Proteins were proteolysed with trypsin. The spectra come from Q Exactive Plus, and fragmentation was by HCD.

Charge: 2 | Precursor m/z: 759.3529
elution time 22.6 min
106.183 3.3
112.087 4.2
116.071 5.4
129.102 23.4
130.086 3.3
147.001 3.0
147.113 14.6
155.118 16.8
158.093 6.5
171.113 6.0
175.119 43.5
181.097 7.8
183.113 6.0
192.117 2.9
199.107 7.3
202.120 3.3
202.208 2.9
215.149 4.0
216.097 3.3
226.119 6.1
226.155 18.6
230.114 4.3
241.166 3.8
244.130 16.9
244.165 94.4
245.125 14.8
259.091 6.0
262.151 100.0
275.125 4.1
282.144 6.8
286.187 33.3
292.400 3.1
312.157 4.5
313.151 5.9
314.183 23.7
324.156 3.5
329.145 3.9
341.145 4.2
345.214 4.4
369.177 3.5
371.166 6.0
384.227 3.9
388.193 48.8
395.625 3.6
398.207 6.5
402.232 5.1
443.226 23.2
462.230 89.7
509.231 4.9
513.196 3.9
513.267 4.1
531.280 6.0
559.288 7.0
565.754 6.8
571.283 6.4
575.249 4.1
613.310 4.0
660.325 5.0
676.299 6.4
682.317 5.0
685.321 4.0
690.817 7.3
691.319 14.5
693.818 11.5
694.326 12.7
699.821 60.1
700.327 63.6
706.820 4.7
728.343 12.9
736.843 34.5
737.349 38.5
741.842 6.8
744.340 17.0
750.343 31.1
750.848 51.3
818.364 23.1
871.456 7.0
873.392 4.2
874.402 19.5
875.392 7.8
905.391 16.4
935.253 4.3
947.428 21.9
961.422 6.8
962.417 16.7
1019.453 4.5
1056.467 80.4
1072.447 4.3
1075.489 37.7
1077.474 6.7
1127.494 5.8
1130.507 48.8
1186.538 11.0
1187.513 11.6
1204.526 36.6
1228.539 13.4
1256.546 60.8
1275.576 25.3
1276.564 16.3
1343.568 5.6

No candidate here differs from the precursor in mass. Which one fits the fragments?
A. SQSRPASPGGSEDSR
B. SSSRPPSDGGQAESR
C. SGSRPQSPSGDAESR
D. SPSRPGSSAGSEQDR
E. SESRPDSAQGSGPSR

It is C, SGSRPQSPSGDAESR. Matched ions (b and y): 6 for A, 7 for B, 14 for C, 3 for D and 5 for E.

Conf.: very strong, 99%
Labelled peaks:
- imm R-NH3, 112.087
- y1-NH3, 158.093
- y1, 175.119
- int QS, 216.097
- int PQ, 226.119
- y2-NH3, 245.125
- y2, 262.151
- int PQS, 313.151
- int SPSG, 329.145
- b4-NH3, 371.166
- b4, 388.193
- y4, 462.230
- y11²⁺, 565.754
- b6, 613.310
- b7-H2O, 682.317
- b7, 700.327
- y14-H2O²⁺, 706.820
- p-H2O²⁺, 750.343
- p-H2O²⁺ isotope, 750.848
- y8, 818.364
- y9, 905.391
- b11, 1056.467
- b12, 1127.494
- y11, 1130.507
- b13, 1256.546
- b14, 1343.568